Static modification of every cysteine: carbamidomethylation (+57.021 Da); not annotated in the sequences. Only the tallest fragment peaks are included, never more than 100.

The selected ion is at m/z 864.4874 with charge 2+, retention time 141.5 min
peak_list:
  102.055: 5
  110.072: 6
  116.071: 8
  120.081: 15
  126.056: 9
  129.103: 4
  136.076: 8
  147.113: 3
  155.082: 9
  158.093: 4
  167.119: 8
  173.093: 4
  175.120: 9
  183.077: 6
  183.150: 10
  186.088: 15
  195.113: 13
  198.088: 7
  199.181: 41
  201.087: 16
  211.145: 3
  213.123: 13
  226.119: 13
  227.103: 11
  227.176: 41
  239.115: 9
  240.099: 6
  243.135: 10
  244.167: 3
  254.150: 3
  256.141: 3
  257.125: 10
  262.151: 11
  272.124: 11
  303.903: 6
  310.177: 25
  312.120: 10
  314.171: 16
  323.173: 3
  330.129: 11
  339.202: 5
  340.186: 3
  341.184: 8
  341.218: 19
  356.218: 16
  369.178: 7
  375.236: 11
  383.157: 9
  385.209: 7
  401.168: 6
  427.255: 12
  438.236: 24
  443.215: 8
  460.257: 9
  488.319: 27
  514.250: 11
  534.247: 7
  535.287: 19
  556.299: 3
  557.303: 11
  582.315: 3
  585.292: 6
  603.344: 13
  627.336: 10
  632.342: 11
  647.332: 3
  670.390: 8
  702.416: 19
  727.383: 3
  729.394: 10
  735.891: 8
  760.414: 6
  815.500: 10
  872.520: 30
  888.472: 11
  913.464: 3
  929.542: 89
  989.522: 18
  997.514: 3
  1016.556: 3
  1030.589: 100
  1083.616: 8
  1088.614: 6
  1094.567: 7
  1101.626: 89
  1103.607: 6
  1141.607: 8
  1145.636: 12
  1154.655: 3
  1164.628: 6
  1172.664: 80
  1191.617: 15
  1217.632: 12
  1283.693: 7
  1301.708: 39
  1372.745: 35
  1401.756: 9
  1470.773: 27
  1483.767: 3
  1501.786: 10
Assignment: LLEAQ(deam)AATGGIVDLLSR
ID confidence: 90%
Formula: C75H130N20O26
Matched intensity: 61%
Source protein: Envoplakin (EVPL, Q92817)
Precursor neutral mass: 1726.960 Da
Order taken from the database: none
Annotated peaks: 102.055: imm(E) | 155.082: int. AT-H2O | 158.093: y1-NH3 | 173.093: int. AT | 175.120: y1 | 183.077: int. EA-H2O | 199.181: a2 | 201.087: int. EA | 227.176: b2 | 243.135: int. LE | 262.151: y2 | 272.124: int. AQ(deam)A | 312.120: int. EAQ(deam)-H2O | 314.171: int. LEA | 330.129: int. EAQ(deam) | 356.218: b3 | 375.236: y3 | 385.209: int. GIVD | 401.168: int. EAQ(deam)A | 427.255: b4 | 443.215: int. LEAQ(deam) | 488.319: y4 | 556.299: b5 | 603.344: y5 | 627.336: b6 | 702.416: y6 | 815.500: y7 | 872.520: y8 | 913.464: b10 | 929.542: y9 | 1030.589: y10 | 1083.616: y11-H2O | 1101.626: y11 | 1154.655: y12-H2O | 1172.664: y12 | 1283.693: y13-H2O | 1301.708: y13 | 1372.745: y14 | 1483.767: y15-H2O | 1501.786: y15

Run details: Species sampled: Homo sapiens. Sample conditions: material: stimulated saliva; extract: LysC and trypsin digest; method: nano-LC C18 reversed phase, Q Exactive HF, top12 DDA HCD. Proteolysis was carried out with trypsin. Precursor fragmentation: HCD.